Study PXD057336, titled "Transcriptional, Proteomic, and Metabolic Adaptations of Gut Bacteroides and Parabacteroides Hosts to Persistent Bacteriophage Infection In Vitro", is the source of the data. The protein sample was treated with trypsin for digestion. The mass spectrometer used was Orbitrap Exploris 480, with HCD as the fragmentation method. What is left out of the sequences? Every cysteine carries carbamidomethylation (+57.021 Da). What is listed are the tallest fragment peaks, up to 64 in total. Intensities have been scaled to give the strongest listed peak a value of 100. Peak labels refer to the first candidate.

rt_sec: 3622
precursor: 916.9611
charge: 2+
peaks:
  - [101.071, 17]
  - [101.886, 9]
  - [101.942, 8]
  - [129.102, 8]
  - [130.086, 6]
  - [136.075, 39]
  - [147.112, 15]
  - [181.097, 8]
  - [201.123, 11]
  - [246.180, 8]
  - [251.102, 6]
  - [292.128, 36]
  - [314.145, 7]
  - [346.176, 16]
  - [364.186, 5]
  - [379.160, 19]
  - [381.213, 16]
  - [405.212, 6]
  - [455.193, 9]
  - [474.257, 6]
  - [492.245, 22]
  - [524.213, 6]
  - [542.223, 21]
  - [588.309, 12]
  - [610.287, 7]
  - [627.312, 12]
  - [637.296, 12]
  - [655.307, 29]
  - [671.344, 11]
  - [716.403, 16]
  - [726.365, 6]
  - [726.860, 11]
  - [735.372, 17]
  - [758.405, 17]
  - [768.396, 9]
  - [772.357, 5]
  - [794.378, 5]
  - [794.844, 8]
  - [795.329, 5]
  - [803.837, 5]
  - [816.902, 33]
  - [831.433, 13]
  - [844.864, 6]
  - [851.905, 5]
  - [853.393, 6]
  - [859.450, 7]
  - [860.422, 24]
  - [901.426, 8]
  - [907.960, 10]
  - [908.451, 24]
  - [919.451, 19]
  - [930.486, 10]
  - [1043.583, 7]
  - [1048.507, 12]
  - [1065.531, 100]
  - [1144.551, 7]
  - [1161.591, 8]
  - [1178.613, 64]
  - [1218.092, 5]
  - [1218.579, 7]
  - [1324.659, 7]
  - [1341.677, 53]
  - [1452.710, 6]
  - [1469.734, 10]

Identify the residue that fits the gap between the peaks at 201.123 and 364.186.
Subtraction gives 163.063, which matches the residue mass of tyrosine (Y) (163.063).

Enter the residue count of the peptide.
Residue count: 15.

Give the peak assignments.
mz,ion
147.112,y1 +K
246.180,y2 +V
588.309,y5 +NNN
716.403,y6 +K
831.433,y7 +D
1065.531,y9 +FS
1178.613,y10 +I
1341.677,y11 +Y
671.344,y11(2+)
1469.734,y12 +Q
735.372,y12(2+)
816.902,y13(2+) +Y
860.422,y14(2+) +S
201.123,b2 +IS
364.186,b3 +Y
492.245,b4 +Q
655.307,b5 +Y
768.396,b6 +I
794.378,b13(2+)
129.102,y1-H2O
130.086,y1-NH3
1048.507,y9-NH3
1161.591,y10-NH3
1324.659,y11-NH3
1452.710,y12-NH3
726.365,y12-H2O(2+)
726.860,y12-NH3(2+)
851.905,y14-NH3(2+)
346.176,b3-H2O
637.296,b5-H2O
627.312,a5
907.960,precursor-H2O(2+)
908.451,precursor-NH3(2+)
251.102,internal SY
292.128,internal YQ
379.160,internal SYQ
405.212,internal QYI
455.193,internal YQY
542.223,internal SYQY
101.071,imm(Q)
136.075,imm(Y)

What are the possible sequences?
{"ISYQYIFSDKNNNVK": "firm, 99%"}
Likely co-fragmented peptide: ANQFSEQYHHNYSVLATPAEGLSGK [z=3] - b3 314.145, y8 758.405, y9 859.450, y10 930.486